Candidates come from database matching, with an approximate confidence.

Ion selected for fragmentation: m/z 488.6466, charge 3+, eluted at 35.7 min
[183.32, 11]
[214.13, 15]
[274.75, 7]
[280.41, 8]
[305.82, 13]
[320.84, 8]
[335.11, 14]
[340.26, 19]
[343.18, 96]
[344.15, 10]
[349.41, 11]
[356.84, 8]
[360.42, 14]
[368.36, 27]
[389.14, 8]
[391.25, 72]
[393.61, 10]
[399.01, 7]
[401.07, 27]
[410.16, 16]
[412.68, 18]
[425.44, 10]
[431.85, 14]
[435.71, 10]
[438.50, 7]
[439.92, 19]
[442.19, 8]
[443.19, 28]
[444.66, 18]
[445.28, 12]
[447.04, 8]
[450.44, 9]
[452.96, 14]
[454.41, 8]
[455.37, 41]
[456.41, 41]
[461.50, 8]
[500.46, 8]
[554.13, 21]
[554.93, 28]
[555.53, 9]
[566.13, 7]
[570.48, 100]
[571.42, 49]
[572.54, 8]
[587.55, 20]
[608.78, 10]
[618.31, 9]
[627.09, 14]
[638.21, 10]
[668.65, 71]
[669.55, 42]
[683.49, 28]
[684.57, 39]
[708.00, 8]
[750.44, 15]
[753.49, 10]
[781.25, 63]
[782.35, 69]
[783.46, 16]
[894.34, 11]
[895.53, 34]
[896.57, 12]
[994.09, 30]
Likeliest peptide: [+57.0215]-RLQVNILVKPAR, medium
Peak assignments:
- 214.13: b1
- 343.18: y3
- 391.25: b6(2+)
- 399.01: y7(2+)
- 454.41: y4-NH3
- 455.37: b3
- 570.48: y5
- 571.42: y5 iso1
- 668.65: b5
- 683.49: y6

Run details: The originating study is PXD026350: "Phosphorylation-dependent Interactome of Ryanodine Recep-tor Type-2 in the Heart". The sample is from Mus musculus. Sample details: material: heart ventricle lysate. Digested with trypsin. Acquired on LTQ Orbitrap Discovery with CID. Fragment tolerance: 0.5 m/z.